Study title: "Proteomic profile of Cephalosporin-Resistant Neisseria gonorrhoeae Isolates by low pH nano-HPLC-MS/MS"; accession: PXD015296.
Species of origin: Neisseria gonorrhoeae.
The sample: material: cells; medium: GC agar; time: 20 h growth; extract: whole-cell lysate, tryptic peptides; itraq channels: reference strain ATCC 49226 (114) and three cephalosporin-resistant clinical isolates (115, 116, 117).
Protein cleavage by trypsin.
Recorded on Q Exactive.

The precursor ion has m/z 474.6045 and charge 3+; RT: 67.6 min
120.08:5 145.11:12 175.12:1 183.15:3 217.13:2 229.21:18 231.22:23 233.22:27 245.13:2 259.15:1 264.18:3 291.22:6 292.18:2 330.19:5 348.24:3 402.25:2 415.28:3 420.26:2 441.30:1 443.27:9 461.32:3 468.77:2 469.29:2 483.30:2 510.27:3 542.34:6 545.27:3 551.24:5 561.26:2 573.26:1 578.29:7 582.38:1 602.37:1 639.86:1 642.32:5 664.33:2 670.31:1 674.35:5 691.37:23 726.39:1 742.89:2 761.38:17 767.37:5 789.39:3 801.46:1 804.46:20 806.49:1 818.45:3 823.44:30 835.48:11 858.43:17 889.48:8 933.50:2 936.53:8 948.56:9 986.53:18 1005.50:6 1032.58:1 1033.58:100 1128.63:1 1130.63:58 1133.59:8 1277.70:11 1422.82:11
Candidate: [+144.1021]-NALVIGAETFSR
Match probability: 0.90
Other candidates: -
Theoretical neutral mass: 1420.7796 Da | Mass error: +8.5 ppm | Cleavages seen: 7 of 11 | Protein: Beta-ketoacyl-[acyl-carrier-protein] synthase III (fabH, Q5F4X5) | Residues: 135-146 | Taxon: Neisseria gonorrhoeae | Order taken from the database: G6-E8, T9-S11
Interpreted peaks: 120.08 is F immonium, 145.11 is tag ion, 175.12 is y1, 245.13 is y2-NH3, 259.15 is b1, 330.19 is b2, 415.28 is a3, 443.27 is b3, 510.27 is y4, 542.34 is b4, 767.37 is y7